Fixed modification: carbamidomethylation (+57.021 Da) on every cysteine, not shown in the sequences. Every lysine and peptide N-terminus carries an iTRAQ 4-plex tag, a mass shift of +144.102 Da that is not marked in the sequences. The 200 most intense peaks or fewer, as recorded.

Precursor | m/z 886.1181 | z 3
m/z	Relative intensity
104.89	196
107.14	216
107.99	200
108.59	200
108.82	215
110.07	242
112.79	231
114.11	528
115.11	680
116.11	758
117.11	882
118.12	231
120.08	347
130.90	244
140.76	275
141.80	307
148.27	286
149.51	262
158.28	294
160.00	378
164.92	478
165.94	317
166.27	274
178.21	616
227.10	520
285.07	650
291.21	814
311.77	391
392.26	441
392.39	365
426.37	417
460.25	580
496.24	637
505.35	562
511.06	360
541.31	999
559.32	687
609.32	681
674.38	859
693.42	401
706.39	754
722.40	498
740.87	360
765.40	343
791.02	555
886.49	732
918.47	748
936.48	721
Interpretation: VESVFETLVEDSPEEESTLTK (0.90)
Elemental formula: C110[13C]6H186N24[15N]2O44
Mass error: +2.5 ppm
Backbone bonds with an ion: 8 of 20
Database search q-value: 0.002
Source protein: Hypoxia up-regulated protein 1 (Hyou1, Q9JKR6)
Residues: 556-576
Species: Mus musculus
Precursor neutral mass: 2655.332 Da
Ion assignments: 114.11 tag reporter, 115.11 tag reporter, 116.11 tag reporter, 117.11 tag reporter, 118.12 tag reporter iso1, 120.08 Imm-F, 291.21 y1+, 392.26 y2+, 460.25 b3+, 505.35 y3+, 541.31 b4-H2O+, 559.32 b4+, 693.42 y5+, 706.39 b5+, 918.47 b7-H2O+, 936.48 b7+

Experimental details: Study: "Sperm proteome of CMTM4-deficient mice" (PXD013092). The sample analysed here came from Mus musculus. Enzyme used for proteolysis: trypsin. Run on Q Exactive.